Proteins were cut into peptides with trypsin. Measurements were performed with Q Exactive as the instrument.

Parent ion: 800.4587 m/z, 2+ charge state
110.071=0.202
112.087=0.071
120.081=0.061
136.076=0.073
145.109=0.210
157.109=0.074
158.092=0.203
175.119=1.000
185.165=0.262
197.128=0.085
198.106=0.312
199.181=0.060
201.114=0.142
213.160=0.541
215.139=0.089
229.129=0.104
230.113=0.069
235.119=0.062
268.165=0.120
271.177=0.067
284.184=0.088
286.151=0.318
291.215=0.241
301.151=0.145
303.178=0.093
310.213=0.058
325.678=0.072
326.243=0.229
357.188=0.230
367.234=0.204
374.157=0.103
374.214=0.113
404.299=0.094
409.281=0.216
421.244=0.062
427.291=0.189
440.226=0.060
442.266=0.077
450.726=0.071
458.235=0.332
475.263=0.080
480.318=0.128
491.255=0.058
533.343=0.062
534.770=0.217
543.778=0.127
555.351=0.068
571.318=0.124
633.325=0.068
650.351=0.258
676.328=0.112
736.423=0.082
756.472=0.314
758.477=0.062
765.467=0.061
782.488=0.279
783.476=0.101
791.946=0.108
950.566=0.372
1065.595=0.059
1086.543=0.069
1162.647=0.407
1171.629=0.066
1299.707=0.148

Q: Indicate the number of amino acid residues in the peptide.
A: Its length is 12 residues.

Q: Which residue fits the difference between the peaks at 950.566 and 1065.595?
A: A gap of 115.029 fits aspartate (D), residue mass 115.027.

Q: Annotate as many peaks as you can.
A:
175.119,y1 +R
950.566,y8
1065.595,y9 +D
1162.647,y10 +P
1299.707,y11 +H
650.351,b4
450.726,b6++ +YS
1086.543,b8 +VS
543.778,b8++
157.109,y1-H2O
158.092,y1-NH3
271.177,y2-NH3
421.244,b2-NH3
633.325,b4-NH3
491.255,b7-H2O++
534.770,b8-H2O++
791.946,p-NH3++
427.291,int. SLLL
110.071,imm H
112.087,imm R-NH3
136.076,imm Y
145.109,tag ion

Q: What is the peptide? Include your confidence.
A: (itraq4)-RHPDYSVSLLLR [0.99]